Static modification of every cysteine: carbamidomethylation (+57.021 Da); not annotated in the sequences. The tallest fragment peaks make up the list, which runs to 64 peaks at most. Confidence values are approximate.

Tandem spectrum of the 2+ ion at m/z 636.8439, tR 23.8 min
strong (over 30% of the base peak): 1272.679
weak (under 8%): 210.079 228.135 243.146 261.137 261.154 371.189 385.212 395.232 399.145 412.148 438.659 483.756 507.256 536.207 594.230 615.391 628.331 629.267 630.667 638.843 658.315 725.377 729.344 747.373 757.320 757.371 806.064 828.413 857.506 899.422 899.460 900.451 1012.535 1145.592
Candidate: KGDDELVAAINK [90%]
Mods: none; Calculated mass: 1271.6721 Da; Precursor mass error: +0.9 ppm; Bond coverage: 6 of 11; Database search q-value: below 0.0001; Source protein: FliY, amino acid ABC transporter, periplasmic amino acid-binding protein (fliY, Q578H0); Observed mass: 1271.673 Da
Peak annotations:
ion	m/z
y2 +NK	261.154
y6	615.391
y8 +EL	857.506
b6	658.315
b7 +V	757.371
b8 +A	828.413
b9 +A	899.460
b10 +I	1012.535
y2-18	243.146
b4-17	399.145
p-17(2+)	628.331
p	1272.679

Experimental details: The analysed material came from Brucella abortus. Enzyme: trypsin. Mass spectrometer: timsTOF Pro.